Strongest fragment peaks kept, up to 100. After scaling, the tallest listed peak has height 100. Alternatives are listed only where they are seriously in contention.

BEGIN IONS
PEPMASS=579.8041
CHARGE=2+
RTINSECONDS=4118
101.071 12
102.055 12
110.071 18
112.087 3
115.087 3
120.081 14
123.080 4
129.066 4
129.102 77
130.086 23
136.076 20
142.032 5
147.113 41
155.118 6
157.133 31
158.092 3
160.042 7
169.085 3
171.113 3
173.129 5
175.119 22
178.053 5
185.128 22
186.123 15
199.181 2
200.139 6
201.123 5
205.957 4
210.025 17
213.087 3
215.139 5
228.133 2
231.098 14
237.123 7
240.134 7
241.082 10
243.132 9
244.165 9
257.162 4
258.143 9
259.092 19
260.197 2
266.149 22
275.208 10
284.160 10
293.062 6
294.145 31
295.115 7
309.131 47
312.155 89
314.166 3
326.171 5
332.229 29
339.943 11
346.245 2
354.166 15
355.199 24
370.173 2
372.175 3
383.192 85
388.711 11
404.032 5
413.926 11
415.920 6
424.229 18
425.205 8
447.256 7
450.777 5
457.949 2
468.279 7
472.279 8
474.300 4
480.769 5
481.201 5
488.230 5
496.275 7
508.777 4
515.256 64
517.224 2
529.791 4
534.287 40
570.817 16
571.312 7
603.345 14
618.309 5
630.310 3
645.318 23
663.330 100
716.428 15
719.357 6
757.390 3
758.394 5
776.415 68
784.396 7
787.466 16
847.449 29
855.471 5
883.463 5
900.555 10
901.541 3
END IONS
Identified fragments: 147.113 -> y1+ +K, 275.208 -> y2+ +K, 332.229 -> y3+ +G, 447.256 -> y4+ +D, 534.287 -> y5+ +S, 663.330 -> y6+ +E, 776.415 -> y7+ +I, 388.711 -> y7++, 847.449 -> y8+ +A, 424.229 -> y8++, 480.769 -> y9++ +L, 312.155 -> b3+ +[Gln->pyro-Glu]-QSL, 383.192 -> b4+ +A, 496.275 -> b5+ +I, 129.102 -> y1-H2O+, 130.086 -> y1-NH3+, 645.318 -> y6-H2O+, 294.145 -> b3-H2O+, 284.160 -> a3+, 355.199 -> a4+, 468.279 -> a5+, 157.133 -> int LA-CO, 173.129 -> int SL-CO, 185.128 -> int LA, 186.123 -> int GK, 201.123 -> int SL, 215.139 -> int IE-CO, 243.132 -> int IE, 101.071 -> imm(Q), 102.055 -> imm(E)
Assignment: [Gln->pyro-Glu]-QSLAIESDGKK, probability 99%
Elemental formula: C49H83N13O19
Monoisotopic mass: 1157.5928 Da
Precursor error: +0.7 ppm
Cleavages seen: 9 of 10
From protein: Phosphatidylcholine transfer protein (PCTP, Q9UKL6)
Position in protein: 157-167
Protein's organism: Homo sapiens
Measured neutral mass: 1157.594 Da

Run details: Sample species: Homo sapiens. Conditions of this sample: strain: primary erythroid progenitor (CFU-E) cells; material: whole cell lysate; clinical group: healthy donor; treatment: unstimulated, growth factor deprived; method: label-free LC-MS/MS, Q Exactive. Proteolysis was carried out with trypsin. MS/MS fragmentation: HCD.